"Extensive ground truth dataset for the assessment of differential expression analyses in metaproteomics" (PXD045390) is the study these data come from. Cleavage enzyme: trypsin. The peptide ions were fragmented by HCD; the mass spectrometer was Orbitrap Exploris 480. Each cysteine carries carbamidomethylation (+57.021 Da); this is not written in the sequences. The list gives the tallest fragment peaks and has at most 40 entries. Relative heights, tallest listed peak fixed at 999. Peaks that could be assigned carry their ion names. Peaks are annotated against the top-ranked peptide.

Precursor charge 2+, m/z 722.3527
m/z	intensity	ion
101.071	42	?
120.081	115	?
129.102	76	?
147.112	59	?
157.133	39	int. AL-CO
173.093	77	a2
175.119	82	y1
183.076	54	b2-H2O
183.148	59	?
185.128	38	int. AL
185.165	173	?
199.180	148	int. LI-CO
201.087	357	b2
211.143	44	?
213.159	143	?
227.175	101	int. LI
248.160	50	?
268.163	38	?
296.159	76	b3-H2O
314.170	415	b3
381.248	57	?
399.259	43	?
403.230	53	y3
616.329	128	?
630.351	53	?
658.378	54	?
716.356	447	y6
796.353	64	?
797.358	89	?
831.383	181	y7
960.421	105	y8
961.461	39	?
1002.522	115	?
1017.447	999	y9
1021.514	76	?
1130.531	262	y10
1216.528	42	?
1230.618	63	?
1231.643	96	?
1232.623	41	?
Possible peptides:
  EALIGEDPTDVER [99%]
Calculated mass: 1442.6889 Da | Error: +1.3 ppm | Bonds covered: 8 of 12 | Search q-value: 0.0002 | Precursor neutral mass: 1442.691 Da | Order not fixed by the main ion series: E1-A2, P8-D10, V11-E12